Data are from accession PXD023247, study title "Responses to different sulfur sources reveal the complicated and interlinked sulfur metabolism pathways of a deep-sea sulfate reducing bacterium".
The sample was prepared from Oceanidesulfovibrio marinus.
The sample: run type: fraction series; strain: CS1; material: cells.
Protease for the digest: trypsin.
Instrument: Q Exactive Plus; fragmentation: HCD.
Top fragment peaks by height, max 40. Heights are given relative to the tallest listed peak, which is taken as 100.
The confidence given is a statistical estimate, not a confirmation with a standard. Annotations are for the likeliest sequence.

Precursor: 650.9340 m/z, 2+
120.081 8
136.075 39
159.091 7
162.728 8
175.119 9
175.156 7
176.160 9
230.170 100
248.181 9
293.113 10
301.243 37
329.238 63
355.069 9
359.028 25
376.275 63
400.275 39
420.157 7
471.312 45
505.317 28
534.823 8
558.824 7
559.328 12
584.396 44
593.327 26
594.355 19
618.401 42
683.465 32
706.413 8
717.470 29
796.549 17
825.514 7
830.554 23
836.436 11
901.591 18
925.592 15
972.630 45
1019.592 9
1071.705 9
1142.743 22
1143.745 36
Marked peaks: y(1) +K[+229.1629] = 376.275; y(2) +E = 505.317; y(3) +L = 618.401; y(4) +V = 717.470; y(5) +L = 830.554; y(6) +A = 901.591; y(7) +A = 972.630; b(1) +[+229.1629]-V = 329.238; b(2) +A = 400.275; b(3) +A = 471.312; b(4) +L = 584.396; b(5) +V = 683.465; b(6) +L = 796.549; b(7) +E = 925.592; a(1) = 301.243; whole tag = 230.170
Call: [+229.1629]-VAALVLEK[+229.1629]
Estimated confidence: 99%
Other possibilities: n/a
Molecular formula: C55[13C]8H111N11[15N]2O15; Error: +0.2 ppm; Bond coverage: 7 of 7; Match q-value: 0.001; Source protein: Tripartite tricarboxylate transporter substrate binding protein (DQK91_02585, A0A6P1ZQS4); Protein positions: 163-170; Protein's organism: Oceanidesulfovibrio marinus; Specificity: one end was not made by the enzyme; Order not fixed by the main ion series: none